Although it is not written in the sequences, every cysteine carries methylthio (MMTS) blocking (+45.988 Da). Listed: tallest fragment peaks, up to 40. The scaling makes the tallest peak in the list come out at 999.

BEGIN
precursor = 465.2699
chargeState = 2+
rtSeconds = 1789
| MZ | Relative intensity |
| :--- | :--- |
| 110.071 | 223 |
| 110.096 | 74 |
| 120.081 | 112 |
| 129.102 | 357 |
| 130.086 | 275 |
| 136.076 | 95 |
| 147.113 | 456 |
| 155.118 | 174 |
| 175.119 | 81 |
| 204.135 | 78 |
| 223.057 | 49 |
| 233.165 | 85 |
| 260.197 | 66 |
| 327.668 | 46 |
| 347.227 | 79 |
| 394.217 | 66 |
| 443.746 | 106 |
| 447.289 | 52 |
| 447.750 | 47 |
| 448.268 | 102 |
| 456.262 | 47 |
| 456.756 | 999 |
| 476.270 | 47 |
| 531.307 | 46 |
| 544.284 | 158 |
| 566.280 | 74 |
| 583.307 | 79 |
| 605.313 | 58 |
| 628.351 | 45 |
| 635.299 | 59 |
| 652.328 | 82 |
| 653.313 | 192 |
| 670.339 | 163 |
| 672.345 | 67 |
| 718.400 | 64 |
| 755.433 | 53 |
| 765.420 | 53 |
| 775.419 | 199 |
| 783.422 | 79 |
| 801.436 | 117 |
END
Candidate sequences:
1. KVTPEDLK 60%
2. something unlisted 40%
Peak assignments: 147.113: y(1), 260.197: y(2), 801.436: y(7), 670.339: b(6), 783.422: b(7), 129.102: y(1)-H2O, 130.086: y(1)-NH3, 583.307: y(5)-H2O, 652.328: b(6)-H2O, 653.313: b(6)-NH3, 765.420: b(7)-H2O, 755.433: a(7), 456.262: precursor-H2O 2+, 456.756: precursor-NH3 2+

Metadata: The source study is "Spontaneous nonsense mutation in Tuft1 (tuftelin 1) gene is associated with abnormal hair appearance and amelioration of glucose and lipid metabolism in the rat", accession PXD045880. The origin of the sample is Rattus norvegicus. Sample details: strain: BXH6 recombinant inbred; material: liver; genotype: Tuft1 nonsense mutant. Enzyme: trypsin. The instrument in this experiment was Orbitrap Exploris 480; ions were fragmented by HCD.